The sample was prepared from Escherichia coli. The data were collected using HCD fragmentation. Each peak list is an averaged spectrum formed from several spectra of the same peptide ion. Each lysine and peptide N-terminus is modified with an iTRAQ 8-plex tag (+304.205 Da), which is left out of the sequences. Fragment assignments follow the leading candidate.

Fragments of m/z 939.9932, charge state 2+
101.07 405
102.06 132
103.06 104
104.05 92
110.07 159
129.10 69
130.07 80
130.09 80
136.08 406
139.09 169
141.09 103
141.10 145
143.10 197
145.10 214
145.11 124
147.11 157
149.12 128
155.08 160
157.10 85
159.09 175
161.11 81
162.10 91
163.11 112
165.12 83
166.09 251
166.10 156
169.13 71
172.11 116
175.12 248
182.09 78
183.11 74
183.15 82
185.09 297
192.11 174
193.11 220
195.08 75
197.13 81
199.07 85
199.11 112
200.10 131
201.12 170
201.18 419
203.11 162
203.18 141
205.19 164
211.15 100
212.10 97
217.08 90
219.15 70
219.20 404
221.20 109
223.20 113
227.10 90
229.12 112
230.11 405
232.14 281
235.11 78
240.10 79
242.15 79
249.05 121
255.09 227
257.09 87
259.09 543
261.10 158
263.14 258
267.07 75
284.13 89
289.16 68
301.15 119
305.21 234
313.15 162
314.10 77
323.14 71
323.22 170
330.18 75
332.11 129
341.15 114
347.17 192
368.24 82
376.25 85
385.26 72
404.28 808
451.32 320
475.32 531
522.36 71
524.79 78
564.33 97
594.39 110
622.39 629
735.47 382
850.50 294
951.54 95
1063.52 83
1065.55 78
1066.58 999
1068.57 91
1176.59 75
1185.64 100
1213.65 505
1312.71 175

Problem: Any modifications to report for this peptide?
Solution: Modifications to report: none.

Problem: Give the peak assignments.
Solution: imm. Q (101.07) | y1 (166.09) | internal TQA (301.15) | tag ion (305.21) | internal DTD-H2O (314.10) | internal DTD (332.11) | y3-H2O (347.17) | b1 (404.28) | b2 (475.32) | a3 (594.39) | b3 (622.39) | b4 (735.47) | b5 (850.50) | b6 (951.54) | b7 (1066.58) | a8 (1185.64) | b8 (1213.65) | b9 (1312.71)

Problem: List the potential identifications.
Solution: VAFIDTDFVTTQAF [99%]

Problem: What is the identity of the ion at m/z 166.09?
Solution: What appears at m/z 166.09 is y1, namely the last residue (F), charge 1+.

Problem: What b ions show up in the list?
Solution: b1, b2, b3, b4, b5, b6, b7, b8 and b9.

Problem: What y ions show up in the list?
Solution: y1.

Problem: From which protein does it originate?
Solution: Trifunctional NAD biosynthesis/regulator protein NadR (nadR, P27278), residues 305 to 318.